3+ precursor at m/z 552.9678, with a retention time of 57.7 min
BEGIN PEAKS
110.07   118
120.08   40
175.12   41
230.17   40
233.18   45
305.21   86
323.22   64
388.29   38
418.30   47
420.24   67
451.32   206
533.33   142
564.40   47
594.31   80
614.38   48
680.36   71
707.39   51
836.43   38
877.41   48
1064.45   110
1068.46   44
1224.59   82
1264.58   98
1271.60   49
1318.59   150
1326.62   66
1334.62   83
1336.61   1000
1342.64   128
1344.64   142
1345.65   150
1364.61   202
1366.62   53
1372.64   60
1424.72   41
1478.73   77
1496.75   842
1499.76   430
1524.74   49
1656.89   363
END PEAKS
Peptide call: (+304.21)-LLNSC(+57.02)EYK(+304.21) with a sodium ion in place of a proton (+21.982 Da); the site is not settled (0.40)
Annotation:
| m/z | ion |
|---|---|
| 305.21 | tag ion |
| 418.30 | b1 |
| 451.32 | y1 |
| 614.38 | y2 |
| 1656.89 | p |

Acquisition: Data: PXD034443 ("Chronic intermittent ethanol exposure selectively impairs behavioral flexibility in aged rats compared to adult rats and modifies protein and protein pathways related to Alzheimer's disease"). The sample was obtained from Rattus norvegicus. Conditions of this sample: material: hippocampus; time: aged (70 weeks old at start); tmt mix: ethanol gavage and water gavage rats; fraction: 11. Cleaved with trypsin. Spectrometer: Q Exactive HF.